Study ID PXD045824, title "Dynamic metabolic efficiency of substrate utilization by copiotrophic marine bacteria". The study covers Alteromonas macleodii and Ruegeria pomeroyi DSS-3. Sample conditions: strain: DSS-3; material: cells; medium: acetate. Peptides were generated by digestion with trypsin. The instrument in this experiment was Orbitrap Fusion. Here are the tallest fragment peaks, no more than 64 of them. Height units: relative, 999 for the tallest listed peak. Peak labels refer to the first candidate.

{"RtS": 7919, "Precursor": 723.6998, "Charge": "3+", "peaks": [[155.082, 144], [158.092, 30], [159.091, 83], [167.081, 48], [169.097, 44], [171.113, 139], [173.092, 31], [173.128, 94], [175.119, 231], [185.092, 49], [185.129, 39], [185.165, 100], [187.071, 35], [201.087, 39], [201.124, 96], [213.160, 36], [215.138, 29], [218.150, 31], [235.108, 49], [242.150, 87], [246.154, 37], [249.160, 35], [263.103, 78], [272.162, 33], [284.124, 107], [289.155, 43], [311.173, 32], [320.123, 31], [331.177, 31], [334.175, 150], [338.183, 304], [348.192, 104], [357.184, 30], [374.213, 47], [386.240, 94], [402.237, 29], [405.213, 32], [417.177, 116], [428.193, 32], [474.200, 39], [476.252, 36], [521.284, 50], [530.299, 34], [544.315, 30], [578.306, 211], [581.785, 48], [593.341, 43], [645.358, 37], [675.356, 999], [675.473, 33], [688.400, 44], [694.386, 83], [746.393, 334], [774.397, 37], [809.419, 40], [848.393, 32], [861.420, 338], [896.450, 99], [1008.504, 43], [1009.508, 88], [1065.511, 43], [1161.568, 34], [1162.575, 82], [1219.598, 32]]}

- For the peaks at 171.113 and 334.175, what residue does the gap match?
  A difference of 163.062 is observed; it matches tyrosine (Y), residue mass 163.063.

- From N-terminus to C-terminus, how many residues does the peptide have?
  It contains 21 residues.

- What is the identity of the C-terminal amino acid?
  R = arginine.

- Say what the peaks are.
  {"155.082": "int(GP)", "158.092": "y1-NH3+", "169.097": "int(AP)", "171.113": "b2+", "175.119": "y1+", "185.129": "int(LA)", "187.071": "int(DA)", "235.108": "int(AY)", "242.150": "int(LAG)", "246.154": "y2+", "263.103": "int(FD)", "284.124": "int(DAP)", "320.123": "int(FDG)", "334.175": "b3+", "338.183": "y6++", "348.192": "int(AYL)", "357.184": "y3-NH3+", "374.213": "y3+", "405.213": "int(YLAG)", "417.177": "int(FDGP)", "521.284": "y4+", "578.306": "y5+", "581.785": "y11++", "675.356": "y6+", "688.400": "b7+", "746.393": "y7+", "861.420": "y8+", "1008.504": "y9+", "1065.511": "y10+", "1162.575": "y11+", "1219.598": "y12+"}

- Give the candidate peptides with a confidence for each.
  VAYLAGLFDGPGFDAPGFQAR
Confidence in the match: secure
Runners-up: none found
Probably co-isolated: SMVGWSDLPADLSDTGFLTR, charge 3, m/z 723.35; its peaks: y5+ 593.341, y6+ 694.386, y7+ 809.419, y8+ 896.450